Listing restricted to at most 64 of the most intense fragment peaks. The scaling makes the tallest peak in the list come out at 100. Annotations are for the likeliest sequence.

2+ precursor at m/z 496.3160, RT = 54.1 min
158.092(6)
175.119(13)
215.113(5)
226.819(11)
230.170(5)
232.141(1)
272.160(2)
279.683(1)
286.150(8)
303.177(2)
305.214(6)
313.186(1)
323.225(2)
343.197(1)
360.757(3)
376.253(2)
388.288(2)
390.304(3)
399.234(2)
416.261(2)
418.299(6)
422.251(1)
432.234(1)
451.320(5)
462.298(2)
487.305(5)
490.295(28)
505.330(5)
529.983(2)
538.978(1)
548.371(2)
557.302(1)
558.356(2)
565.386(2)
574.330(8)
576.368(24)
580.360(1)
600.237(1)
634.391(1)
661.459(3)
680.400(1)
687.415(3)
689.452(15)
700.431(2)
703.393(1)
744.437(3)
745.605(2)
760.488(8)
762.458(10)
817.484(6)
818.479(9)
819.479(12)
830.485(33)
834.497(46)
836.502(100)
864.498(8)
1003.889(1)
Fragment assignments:
y1-NH3	158.092
y1	175.119
y2-NH3	215.113
y2	232.141
int(SAL)	272.160
y3-NH3	286.150
y3	303.177
tag ion	305.214
int(ALAG)	313.186
int(SALA)	343.197
a1	390.304
y4-NH3	399.234
y4	416.261
b1	418.299
b2	505.330
a3	548.371
y6-NH3	557.302
b3-H2O	558.356
y6	574.330
b3	576.368
a4	661.459
b4	689.452
b5	760.488
Peptide: [TMTpro]-LSALAGR
Estimated confidence: confident, 99%
Close rivals: -
Modifications: a TMTpro tag on the N-terminus | Theoretical neutral mass: 990.6147 Da | Matched intensity: 29% | Bond coverage: 6 of 6 | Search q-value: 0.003 | Neutral mass: 990.617 Da | Order not shown by the fragments: none

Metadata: Digest: trypsin. Data acquired on Orbitrap Fusion Lumos.